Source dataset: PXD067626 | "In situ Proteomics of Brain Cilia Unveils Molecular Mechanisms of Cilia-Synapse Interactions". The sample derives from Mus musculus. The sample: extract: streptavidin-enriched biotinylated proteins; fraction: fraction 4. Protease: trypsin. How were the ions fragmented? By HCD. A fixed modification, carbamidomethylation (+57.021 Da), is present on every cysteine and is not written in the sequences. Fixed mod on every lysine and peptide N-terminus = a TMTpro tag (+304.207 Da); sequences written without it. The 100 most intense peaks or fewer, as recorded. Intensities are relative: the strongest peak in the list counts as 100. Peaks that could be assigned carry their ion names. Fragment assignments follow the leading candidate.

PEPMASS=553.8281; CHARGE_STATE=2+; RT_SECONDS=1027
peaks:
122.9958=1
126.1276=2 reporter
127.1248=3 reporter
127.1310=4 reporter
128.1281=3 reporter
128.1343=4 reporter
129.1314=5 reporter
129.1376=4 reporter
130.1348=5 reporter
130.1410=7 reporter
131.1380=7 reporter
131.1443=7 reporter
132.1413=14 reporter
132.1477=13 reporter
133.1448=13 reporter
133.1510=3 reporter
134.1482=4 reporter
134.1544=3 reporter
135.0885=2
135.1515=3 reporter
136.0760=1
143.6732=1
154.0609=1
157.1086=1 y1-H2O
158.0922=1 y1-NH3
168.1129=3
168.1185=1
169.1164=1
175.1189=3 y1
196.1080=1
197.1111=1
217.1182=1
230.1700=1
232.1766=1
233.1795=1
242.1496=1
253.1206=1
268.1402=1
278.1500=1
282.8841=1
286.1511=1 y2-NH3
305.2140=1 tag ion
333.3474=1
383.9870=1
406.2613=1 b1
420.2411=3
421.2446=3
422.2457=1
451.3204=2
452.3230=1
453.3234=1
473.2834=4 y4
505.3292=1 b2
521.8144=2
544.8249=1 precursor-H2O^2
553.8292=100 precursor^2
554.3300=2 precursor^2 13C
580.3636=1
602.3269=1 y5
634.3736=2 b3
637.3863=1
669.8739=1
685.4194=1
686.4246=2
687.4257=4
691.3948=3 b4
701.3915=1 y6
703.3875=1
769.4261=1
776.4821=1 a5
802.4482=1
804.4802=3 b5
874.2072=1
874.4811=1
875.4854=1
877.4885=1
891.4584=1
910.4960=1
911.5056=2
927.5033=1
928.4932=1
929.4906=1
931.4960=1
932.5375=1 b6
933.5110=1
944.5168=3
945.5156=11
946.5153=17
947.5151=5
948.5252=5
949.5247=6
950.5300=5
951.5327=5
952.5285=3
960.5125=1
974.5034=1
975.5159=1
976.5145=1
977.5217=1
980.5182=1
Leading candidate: TVEGLQR (prob. 0.99)
Elemental formula: C41[13C]7H84N12[15N]2O15; Calculated mass: 1105.6416 Da; Bond coverage: 6 of 6; Precursor neutral mass: 1105.642 Da; Order not shown by the fragments: none